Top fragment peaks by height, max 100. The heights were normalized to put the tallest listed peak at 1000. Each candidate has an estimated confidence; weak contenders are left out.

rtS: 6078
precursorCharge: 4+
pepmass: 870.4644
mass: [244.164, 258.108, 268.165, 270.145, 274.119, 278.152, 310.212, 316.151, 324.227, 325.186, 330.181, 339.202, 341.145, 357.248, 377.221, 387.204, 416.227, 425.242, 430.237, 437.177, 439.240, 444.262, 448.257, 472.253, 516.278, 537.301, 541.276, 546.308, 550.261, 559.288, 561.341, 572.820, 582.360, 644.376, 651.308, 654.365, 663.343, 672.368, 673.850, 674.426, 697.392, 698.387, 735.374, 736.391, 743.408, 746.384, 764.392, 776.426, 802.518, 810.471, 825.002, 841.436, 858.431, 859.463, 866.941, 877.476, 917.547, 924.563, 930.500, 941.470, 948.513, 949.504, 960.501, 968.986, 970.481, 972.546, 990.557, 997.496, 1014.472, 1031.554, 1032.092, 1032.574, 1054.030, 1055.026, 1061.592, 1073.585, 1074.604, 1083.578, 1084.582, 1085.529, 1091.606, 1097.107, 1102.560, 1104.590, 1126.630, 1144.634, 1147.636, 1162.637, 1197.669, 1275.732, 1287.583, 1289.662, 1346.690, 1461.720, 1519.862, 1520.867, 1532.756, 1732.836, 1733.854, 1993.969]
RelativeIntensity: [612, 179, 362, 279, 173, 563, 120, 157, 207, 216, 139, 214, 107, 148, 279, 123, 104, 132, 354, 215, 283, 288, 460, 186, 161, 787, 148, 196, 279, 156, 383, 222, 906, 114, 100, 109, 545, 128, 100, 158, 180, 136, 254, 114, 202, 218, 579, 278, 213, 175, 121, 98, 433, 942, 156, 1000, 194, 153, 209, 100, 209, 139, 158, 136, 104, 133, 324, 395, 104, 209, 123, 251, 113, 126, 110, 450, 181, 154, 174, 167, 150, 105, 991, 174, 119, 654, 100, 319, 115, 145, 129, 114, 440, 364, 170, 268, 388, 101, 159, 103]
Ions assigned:
ion	m/z
y2 +MK	278.152
y3 +V	377.221
y4 +A	448.257
y5 +I	561.341
y6 +I	674.426
y7 +K	802.518
y8 +D	917.547
y9 +D	1032.574
y12 +GEA	1289.662
y13 +G	1346.690
y13^2	673.850
y14 +D	1461.720
y15 +A	1532.756
y17^2 +SL	866.941
y19^2 +GF	968.986
y20 +G	1993.969
y20^2	997.496
y21^2 +I	1054.030
y22^2 +P	1102.560
y22^3	735.374
b6	651.308
b7 +I	764.392
b8 +L	877.476
b8^2	439.240
b9 +L	990.557
b10 +T	1091.606
b10^2	546.308
b11 +A	1162.637
b12 +I	1275.732
y17-NH3^2	858.431
b7-H2O	746.384
b8-H2O	859.463
b8-H2O^2	430.237
b9-H2O	972.546
b10-H2O	1073.585
b10-H2O^2	537.301
b11-H2O	1144.634
b11-H2O^2	572.820
a7	736.391
internal GEA	258.108
internal PIG	268.165
internal SDI	316.151
internal IPI	324.227
internal PIGG	325.186
internal PHSD	437.177
internal PIGGF	472.253
internal PHSDI	550.261
internal PIGGFS	559.288
internal PHSDIL	663.343
Likeliest peptide: TIPHSDILLTAIPIGGFSLADGGEADDKIIAVMK
Probability correct: 0.99
Elemental formula: C156H256N38O49S | Theoretical neutral mass: 3477.8429 Da | Mass error: -4.1 ppm | Backbone bonds with an ion: 23 of 33 | Source protein: inorganic diphosphatase (ppa, A0A0K2GBL8) | Residues: 115-148 | Order taken from the database: T1-D6, G16-F17, S18-L19, G23-A25, M33-K34

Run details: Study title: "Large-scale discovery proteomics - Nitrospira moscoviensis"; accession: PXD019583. Taxonomy: Nitrospira moscoviensis. Conditions of this sample: run type: fraction series; strain: M-1; genome: NZ_CP011801.1; material: cells; medium: NOB mineral salts medium with nitrite; setting: membrane bioreactor, steady state; extract: soluble protein fraction, high pH reversed-phase fractionated; fraction: high pH fraction 7. The digesting enzyme was trypsin. The measurements were made on Q Exactive.